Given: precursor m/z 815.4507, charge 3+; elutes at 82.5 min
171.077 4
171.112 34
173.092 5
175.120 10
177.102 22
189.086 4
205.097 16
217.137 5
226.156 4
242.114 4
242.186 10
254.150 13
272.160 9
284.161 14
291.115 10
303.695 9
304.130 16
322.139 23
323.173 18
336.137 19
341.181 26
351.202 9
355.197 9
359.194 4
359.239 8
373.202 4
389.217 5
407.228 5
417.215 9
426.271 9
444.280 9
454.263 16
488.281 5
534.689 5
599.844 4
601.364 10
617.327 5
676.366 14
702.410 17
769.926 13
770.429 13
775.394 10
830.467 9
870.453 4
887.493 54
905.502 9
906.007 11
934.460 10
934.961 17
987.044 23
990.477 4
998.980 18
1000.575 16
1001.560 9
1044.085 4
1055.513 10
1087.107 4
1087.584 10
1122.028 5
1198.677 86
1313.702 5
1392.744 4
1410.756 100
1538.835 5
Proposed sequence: VATSIYGTIKPDPTLGQTIEIAR, 99%
PTMs: none; Elemental formula: C109H182N28O35; Monoisotopic mass: 2443.3322 Da; Matched intensity: 68%; Bonds covered: 17 of 22; Neutral mass: 2443.330 Da
Ion assignments: 171.077 internal-TS-H2O, 171.112 b2, 173.092 internal-AT, 175.120 y1, 189.086 internal-TS, 226.156 internal-KP, 242.186 internal-IK, 254.150 b3-H2O, 272.160 b3, 304.130 internal-YGT-H2O, 322.139 internal-YGT, 341.181 b4-H2O, 359.194 b4, 359.239 y3, 407.228 y7-NH3^2+, 454.263 b5-H2O, 488.281 y4, 599.844 y11^2+, 601.364 y5, 617.327 b6-H2O, 702.410 y6, 769.926 y14^2+, 770.429 b15-H2O^2+, 775.394 b8-H2O, 830.467 y7, 870.453 y8-NH3, 887.493 y8, 905.502 y17^2+, 906.007 y17^2+ isotope, 987.044 y18^2+, 1000.575 y9, 1087.107 y20^2+, 1198.677 y11, 1313.702 y12, 1392.744 y13-H2O, 1410.756 y13, 1538.835 y14

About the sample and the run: The sample was prepared from Streptococcus mutans serotype C. Conditions of this sample: material: cytoplasmic membrane; medium: Terleckyj defined medium; genotype: sfp deletion. The protein sample was treated with trypsin for digestion. Run on Q Exactive HF.